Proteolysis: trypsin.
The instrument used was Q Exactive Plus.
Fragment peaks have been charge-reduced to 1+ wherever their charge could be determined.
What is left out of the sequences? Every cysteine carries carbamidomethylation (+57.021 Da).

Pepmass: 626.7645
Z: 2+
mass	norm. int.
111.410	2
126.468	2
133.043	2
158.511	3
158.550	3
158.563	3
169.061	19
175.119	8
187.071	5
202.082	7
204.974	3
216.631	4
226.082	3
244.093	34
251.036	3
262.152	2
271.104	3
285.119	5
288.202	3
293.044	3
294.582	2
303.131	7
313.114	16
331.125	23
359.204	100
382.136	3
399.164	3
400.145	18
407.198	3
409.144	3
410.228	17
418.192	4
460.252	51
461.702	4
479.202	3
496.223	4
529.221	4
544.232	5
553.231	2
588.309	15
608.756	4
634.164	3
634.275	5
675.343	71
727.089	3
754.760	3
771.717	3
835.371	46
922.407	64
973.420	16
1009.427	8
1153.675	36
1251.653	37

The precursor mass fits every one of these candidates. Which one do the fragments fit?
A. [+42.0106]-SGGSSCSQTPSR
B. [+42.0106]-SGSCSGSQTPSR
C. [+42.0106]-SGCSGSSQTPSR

A fits best. Matching the b and y ions to the spectrum gives 13 for A, 7 for B and 7 for C.

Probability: 0.99
Peak labels: 133.04 [imm C(cam)] | 169.06 [b(2)-H2O] | 175.12 [y(1)] | 187.07 [b(2)] | 202.08 [internal-GGS] | 226.08 [b(3)-H2O] | 244.09 [b(3)] | 262.15 [y(2)] | 303.13 [a(4)] | 313.11 [b(4)-H2O] | 331.13 [b(4)] | 359.20 [y(3)] | 400.15 [b(5)-H2O] | 418.19 [y(7)++] | 460.25 [y(4)] | 461.70 [y(8)++] | 588.31 [y(5)] | 675.34 [y(6)] | 835.37 [y(7)] | 922.41 [y(8)]